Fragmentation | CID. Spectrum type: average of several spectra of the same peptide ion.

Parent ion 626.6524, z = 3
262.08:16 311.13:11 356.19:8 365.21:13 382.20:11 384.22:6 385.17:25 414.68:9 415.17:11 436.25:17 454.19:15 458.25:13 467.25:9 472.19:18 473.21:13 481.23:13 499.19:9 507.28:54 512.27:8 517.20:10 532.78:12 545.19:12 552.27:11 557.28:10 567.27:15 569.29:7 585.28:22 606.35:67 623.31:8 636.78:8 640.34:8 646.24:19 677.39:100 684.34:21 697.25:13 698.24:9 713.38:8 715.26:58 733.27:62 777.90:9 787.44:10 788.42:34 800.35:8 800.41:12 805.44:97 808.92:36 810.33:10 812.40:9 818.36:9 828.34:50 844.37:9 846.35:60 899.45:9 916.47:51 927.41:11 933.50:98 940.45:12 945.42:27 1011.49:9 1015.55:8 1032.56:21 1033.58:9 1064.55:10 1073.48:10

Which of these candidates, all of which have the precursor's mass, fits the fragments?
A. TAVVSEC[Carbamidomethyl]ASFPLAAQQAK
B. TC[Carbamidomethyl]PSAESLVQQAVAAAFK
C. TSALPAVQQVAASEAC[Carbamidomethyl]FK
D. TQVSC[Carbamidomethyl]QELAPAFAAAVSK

The answer is TC[Carbamidomethyl]PSAESLVQQAVAAAFK, option B. The b and y ions that match come to 3 for A, 17 for B, 0 for C and 0 for D.

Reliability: 99%
Peaks accounted for: 677.39 = y7, 933.50 = y9, 805.44 = y8, 606.35 = y6, 733.27 = b7, 846.35 = b8, 715.26 = b7-H2O, 507.28 = y5, 916.47 = y9-NH3, 828.34 = b8-H2O, 808.92 = y16++, 788.42 = y8-NH3, 945.42 = b9, 385.17 = internal PSAE, 585.28 = internal PSAESL, 1032.56 = y10, 646.24 = b6, 472.19 = internal PSAES, 436.25 = y4, 262.08 = b2, 365.21 = y3, 800.41 = y16-NH3++, 927.41 = b9-H2O, 1073.48 = b10, 517.20 = b5, 1033.58 = y10 M+1, 467.25 = y9++, 499.19 = b5-H2O, 818.36 = a8, 356.19 = internal VQQ, 1015.55 = y10-NH3